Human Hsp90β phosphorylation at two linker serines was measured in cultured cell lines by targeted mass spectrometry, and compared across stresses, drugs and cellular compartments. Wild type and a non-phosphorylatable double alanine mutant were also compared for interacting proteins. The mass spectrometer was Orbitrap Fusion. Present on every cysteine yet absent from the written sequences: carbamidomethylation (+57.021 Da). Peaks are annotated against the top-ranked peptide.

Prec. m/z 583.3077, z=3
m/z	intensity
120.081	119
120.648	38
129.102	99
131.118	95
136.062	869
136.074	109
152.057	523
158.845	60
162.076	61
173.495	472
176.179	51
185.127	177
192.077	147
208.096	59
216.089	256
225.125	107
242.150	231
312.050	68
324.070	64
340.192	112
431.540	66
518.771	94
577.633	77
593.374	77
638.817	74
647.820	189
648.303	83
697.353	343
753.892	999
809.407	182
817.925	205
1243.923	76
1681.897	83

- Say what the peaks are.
  185.127 (y1), 225.125 (b2-NH3), 242.150 (b2), 340.192 (y5^2+), 518.771 (y8^2+), 577.633 (precursor-NH3^3+), 638.817 (y10-H2O^2+), 647.820 (y10^2+), 697.353 (y11^2+), 753.892 (y12^2+), 809.407 (y13-NH3^2+), 817.925 (y13^2+)

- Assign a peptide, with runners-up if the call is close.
  IQLVEEELDR[Label:13C(6)15N(4)]AQER[Label:13C(6)15N(4)]
Confidence in the match: 0.99
Alternative assignments: none

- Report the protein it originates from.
  Tropomyosin beta chain (TPM2, P07951), residues 92 to 105; it is shared, with other genes numbering 3.

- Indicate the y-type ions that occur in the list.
  y1, y5, y8, y10, y11, y12 and y13.